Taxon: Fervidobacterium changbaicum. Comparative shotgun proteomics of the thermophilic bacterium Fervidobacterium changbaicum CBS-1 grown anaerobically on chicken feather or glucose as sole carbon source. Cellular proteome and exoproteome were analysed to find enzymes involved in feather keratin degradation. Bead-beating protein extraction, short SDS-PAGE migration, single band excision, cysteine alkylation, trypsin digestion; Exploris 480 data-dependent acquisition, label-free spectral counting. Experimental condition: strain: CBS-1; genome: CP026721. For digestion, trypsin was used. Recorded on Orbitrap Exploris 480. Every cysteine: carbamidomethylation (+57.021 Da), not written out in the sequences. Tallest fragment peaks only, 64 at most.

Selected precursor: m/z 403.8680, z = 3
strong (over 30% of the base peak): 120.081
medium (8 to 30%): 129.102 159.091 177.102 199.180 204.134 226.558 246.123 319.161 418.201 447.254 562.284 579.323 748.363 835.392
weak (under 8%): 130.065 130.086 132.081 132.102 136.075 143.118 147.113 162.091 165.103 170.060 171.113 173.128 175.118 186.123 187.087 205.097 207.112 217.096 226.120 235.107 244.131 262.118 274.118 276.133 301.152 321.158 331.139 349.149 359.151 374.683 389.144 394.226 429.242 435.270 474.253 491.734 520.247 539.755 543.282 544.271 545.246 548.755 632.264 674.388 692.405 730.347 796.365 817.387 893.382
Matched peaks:
147.113	y1 +K
204.134	y2 +G
319.161	y3 +N(+0.98)
447.254	y4 +K
562.284	y5 +D
748.363	y6 +W
374.683	y6^2+
835.392	y7 +S
418.201	y7^2+
491.734	y8^2+ +F
520.247	y9^2+ +G
548.755	y10^2+ +G
171.113	b2 +LG
129.102	y1-18
130.086	y1-17
186.123	y2-18
301.152	y3-18
429.242	y4-18
544.271	y5-18
730.347	y6-18
817.387	y7-18
539.755	y10-18^2+
143.118	a2
177.102	internal GF-28
205.097	internal GF
207.112	internal FS-28
217.096	internal FS-18
235.107	internal FS
244.131	internal DK
246.123	internal SW-28
262.118	internal GGF
274.118	internal SW
349.149	internal GGFS
389.144	internal SWD
120.081	imm. F
159.091	imm. W
Ranked matches:
#1 LGGFSWDKN(+0.98)GK, almost certain, 99%
PTMs: deamidation on N9 | Molecular formula: C55H80N14O17 | Calculated mass: 1208.5826 Da | Mass error: -0.3 ppm | Matched intensity: 76% | Bond coverage: 10 of 10 | Protein match: Peptide ABC transporter substrate-binding protein (CBS1_06675, A0ABX5QSF3) | Protein positions: 388-398 | Measured neutral mass: 1208.582 Da | Order not shown by the fragments: none